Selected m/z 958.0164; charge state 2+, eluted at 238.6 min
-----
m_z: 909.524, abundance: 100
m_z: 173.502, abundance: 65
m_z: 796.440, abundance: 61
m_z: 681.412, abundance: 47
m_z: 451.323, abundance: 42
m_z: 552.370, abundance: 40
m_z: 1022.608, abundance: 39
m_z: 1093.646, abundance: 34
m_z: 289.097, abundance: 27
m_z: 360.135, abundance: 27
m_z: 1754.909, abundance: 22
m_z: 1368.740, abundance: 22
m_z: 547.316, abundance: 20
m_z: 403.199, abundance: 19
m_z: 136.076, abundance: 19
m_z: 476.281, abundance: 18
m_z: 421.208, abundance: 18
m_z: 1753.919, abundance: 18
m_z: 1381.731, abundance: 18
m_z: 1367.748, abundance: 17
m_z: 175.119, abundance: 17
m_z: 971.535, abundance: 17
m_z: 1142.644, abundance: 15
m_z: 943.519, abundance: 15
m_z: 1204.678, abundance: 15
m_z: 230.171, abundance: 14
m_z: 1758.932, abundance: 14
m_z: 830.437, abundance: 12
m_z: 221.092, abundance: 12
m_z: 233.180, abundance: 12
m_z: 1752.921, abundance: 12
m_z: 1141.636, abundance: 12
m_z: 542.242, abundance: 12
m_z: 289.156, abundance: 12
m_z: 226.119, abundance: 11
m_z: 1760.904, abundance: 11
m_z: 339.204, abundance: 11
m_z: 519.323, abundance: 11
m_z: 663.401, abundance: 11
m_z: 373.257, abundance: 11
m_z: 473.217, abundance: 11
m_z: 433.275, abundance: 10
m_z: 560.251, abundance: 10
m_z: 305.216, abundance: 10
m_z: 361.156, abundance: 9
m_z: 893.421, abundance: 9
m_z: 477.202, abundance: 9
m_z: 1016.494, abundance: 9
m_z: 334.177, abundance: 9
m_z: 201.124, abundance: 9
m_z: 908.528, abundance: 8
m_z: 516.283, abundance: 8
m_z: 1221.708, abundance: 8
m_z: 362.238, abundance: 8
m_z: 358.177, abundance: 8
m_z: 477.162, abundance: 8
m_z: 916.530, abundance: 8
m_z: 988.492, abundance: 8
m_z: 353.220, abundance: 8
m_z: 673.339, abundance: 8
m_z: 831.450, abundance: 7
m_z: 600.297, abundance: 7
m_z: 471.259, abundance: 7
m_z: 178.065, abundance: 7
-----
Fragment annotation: y1 = 451.323, y2 = 552.370, y3 = 681.412, y4 = 796.440, y5 = 909.524, y6 = 1022.608, y7 = 1093.646, y8 = 1221.708, y9 = 1381.731, b2 = 221.092, b3 = 334.177, b4 = 421.208, b8 = 893.421, y3-18 = 663.401, y8-17 = 1204.678, b4-18 = 403.199, b5-18 = 516.283, b9-18 = 988.492, int. IS = 201.124, int. C[+57.0215]Q = 289.097, int. C[+57.0215]QA = 360.135, int. SLC[+57.0215] = 361.156, int. LC[+57.0215]QA = 473.217, Imm-Y = 136.076, whole tag = 305.216
Assignment: YGISLC[+57.0215]QAILDETK[+304.2071], probability 0.99
Formula: C78[13C]7H140N18[15N]2O27S
Precursor error: +4.7 ppm
Matched intensity: 54%
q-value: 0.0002
Source protein: Annexin A1 (Anxa1, P10107)
Protein positions: 319-332
Neutral mass: 1914.018 Da
Order not fixed by the main ion series: Y1-G2

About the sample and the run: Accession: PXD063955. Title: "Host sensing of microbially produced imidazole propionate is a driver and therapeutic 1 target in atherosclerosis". The sample derives from Mus musculus. The peptides result from digestion with trypsin. Data were collected with HCD fragmentation on Orbitrap Fusion.